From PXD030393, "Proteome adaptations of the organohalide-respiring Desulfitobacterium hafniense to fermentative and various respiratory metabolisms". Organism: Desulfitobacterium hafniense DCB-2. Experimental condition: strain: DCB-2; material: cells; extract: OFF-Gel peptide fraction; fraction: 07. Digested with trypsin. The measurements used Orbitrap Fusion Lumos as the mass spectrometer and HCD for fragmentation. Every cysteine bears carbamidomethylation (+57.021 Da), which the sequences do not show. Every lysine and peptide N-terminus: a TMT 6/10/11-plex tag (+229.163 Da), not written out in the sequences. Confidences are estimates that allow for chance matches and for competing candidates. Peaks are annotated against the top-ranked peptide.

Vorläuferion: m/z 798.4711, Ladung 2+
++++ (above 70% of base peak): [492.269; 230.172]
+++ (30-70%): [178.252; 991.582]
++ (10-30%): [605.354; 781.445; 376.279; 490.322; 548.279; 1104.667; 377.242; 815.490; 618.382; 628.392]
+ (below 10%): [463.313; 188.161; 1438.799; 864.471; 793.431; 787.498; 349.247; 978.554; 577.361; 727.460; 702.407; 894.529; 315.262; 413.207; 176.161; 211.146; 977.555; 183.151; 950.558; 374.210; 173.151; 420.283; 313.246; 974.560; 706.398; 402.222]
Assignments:
183.151 → int. LP-CO
211.146 → int. LP
230.172 → cleaved tag
349.247 → a1
374.210 → int. PLY
376.279 → y1
377.242 → b1
490.322 → y2
492.269 → b2
577.361 → a3
605.354 → b3
618.382 → y3
702.407 → b4
781.445 → y4
787.498 → a5
815.490 → b5
894.529 → y5
950.558 → a6
974.560 → y6-NH3
978.554 → b6
991.582 → y6
1104.667 → y7
Likeliest peptide: FDLPLYQNK 99%
Formula: C70[13C]8H120N14[15N]2O19; Monoisotopic mass: 1594.9125 Da; Precursor mass error: +9.5 ppm; Share of listed intensity explained: 72%; Bond coverage: 8 of 8; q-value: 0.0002; From protein: Ig-like, group 2 (Dhaf_4447, B8FVQ0); Position in protein: 492-500; Protein's organism: Desulfitobacterium hafniense; Measured neutral mass: 1594.928 Da; Order not fixed by the main ion series: none